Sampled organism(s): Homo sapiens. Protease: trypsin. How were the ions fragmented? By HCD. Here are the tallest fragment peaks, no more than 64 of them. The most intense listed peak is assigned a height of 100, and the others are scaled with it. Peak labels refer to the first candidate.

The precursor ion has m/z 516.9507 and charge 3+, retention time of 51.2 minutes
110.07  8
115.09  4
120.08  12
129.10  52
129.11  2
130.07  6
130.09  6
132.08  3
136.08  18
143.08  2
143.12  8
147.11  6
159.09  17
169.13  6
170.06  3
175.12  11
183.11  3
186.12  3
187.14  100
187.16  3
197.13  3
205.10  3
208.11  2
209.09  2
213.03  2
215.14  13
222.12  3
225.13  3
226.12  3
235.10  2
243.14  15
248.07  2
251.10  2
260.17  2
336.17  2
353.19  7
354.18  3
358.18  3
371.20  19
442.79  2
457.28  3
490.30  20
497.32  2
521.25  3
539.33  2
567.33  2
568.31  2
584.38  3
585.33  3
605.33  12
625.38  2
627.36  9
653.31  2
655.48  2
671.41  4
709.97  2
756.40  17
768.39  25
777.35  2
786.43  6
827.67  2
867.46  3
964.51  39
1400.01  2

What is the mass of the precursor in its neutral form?
Taking the proton mass 1.00728 off the m/z and then multiplying by 3 gives 1547.830 Da.

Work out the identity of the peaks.
175.12 y1; 490.30 y4; 605.33 y5; 768.39 y6; 867.46 y7; 964.51 y8; 215.14 b2; 457.28 b5; 585.33 b6; 186.12 y3-H2O²⁺; 197.13 b2-H2O; 567.33 b6-H2O; 568.31 b6-NH3; 187.14 a2; 226.12 internal QP; 243.14 internal GGK; 371.20 internal GGKQ; 136.08 Y immonium

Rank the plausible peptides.
TLGGKQPVYDTTIR
Reliability: 99%

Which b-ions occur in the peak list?
b2, b5 and b6.

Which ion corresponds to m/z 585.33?
That's b6 at m/z 585.33, in other words the first 6 residues (TLGGKQ), charge 1+.

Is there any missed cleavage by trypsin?
1 missed, following K5.